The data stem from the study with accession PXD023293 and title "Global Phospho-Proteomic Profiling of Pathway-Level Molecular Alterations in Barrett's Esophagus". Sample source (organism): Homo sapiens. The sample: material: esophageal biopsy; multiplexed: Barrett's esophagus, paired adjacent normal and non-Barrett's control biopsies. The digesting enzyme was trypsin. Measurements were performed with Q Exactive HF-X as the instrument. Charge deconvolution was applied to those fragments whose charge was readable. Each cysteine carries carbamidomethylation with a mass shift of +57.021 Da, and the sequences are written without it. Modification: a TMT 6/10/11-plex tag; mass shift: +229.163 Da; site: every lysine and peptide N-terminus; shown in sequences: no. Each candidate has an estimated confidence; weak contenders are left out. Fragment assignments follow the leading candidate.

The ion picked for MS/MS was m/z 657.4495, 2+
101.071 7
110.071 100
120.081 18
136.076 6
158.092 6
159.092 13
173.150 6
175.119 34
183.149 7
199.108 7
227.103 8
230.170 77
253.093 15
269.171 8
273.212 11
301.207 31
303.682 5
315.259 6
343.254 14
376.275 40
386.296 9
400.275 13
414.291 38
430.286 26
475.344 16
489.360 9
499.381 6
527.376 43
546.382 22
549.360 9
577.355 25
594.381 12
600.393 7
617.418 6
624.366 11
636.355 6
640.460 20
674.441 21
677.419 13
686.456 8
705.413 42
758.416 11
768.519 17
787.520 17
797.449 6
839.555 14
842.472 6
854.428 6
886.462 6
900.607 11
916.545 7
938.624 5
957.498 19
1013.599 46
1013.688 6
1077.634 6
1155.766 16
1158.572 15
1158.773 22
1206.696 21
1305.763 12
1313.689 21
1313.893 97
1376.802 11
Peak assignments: 376.28 -> y1; 475.34 -> y2; 546.38 -> y3; 674.44 -> y4; 787.52 -> y5; 900.61 -> y6; 1013.69 -> y7; 301.21 -> b1; 414.29 -> b2; 527.38 -> b3; 640.46 -> b4; 768.52 -> b5; 839.56 -> b6; 938.62 -> b7; 273.21 -> a1; 386.30 -> a2; 499.38 -> a3; 1313.89 -> parent; 101.07 -> Imm-Q; 230.17 -> intact tag
Shortlist:
- ALLIQAVK - 99%
Precursor mass error: -0.3 ppm
Share of listed intensity explained: 43%
Residues whose order the peaks leave open: none